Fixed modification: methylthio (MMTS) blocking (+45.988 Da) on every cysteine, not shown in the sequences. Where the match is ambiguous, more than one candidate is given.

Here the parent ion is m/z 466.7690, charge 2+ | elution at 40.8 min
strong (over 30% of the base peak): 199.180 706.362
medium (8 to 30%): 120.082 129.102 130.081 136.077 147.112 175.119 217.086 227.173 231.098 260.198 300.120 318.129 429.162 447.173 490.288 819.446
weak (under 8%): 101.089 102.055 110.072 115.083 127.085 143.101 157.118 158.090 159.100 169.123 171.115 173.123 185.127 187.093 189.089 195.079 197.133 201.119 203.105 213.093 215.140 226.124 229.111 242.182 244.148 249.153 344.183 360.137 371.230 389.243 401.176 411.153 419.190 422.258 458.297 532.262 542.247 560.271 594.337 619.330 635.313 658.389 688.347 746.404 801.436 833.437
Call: LISETEIK
Certainty: confident, 99%
PTMs: none; Molecular formula: C41H73N9O15; Mass error: +0.9 ppm; Intensity explained: 65%; Bond coverage: 7 of 7; Measured neutral mass: 931.523 Da; Order not fixed by the main ion series: none
Identified fragments: y1+ = 147.112; y2+ = 260.198; y3+ = 389.243; y4+ = 490.288; y5+ = 619.330; y6+ = 706.362; y7+ = 819.446; b2+ = 227.173; y1-H2O+ = 129.102; y3-H2O+ = 371.230; y6-H2O+ = 688.347; y7-H2O+ = 801.436; a2+ = 199.180; internal ET-CO = 203.105; internal ET = 231.098; internal SET-H2O = 300.120; internal SET = 318.129; internal TEI = 344.183; internal ETE = 360.137; internal SETE = 447.173; Imm-E = 102.055

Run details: Organism of origin: Solanum tuberosum. Sample details: material: tuber tissue. Digestion: trypsin. These spectra were measured on Q Exactive.